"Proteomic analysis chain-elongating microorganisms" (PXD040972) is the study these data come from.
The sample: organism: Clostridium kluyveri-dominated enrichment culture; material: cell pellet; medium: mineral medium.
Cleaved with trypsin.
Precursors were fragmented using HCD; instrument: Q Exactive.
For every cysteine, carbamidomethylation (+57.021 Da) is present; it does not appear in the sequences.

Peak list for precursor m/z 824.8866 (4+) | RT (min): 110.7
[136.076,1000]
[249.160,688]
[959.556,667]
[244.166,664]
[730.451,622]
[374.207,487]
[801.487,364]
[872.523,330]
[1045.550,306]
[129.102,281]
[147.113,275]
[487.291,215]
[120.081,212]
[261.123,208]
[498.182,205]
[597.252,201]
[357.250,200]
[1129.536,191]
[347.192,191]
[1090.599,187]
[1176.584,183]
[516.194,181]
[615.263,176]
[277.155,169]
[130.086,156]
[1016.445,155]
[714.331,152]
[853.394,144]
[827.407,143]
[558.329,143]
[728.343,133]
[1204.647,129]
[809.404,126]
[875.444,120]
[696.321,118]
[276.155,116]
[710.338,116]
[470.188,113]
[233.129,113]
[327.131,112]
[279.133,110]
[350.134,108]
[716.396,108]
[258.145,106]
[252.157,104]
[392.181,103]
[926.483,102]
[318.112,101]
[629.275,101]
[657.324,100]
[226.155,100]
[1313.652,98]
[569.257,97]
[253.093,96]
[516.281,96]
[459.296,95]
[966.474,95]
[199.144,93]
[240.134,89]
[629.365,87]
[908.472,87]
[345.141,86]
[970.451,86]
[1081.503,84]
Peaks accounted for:
m/z 147.113: y1
m/z 276.155: y2
m/z 347.192: y3
m/z 875.444: y8
m/z 1045.550: y10
m/z 1176.584: y11
m/z 1313.652: y12
m/z 657.324: y12^2
m/z 569.257: y15^3
m/z 970.451: y17^2
m/z 277.155: b2
m/z 392.181: b3
m/z 1016.445: b9
m/z 1129.536: b10
m/z 853.394: b15^2
m/z 129.102: y1-H2O
m/z 130.086: y1-NH3
m/z 258.145: y2-H2O
m/z 249.160: a2
m/z 318.112: internal DAM
m/z 350.134: internal YDA
m/z 120.081: imm(F)
m/z 136.076: imm(Y)
Rank 1: IYDAMLHDGLIDSFNN(+0.98)YHMGITAENIAEK
Match probability: 0.50
Other candidates: IYDAMLHDGLIDSFN(+0.98)NYHMGITAENIAEK (confidence 0.50)
Positional isomers that this scan does not fully resolve.
Observed mass: 3295.517 Da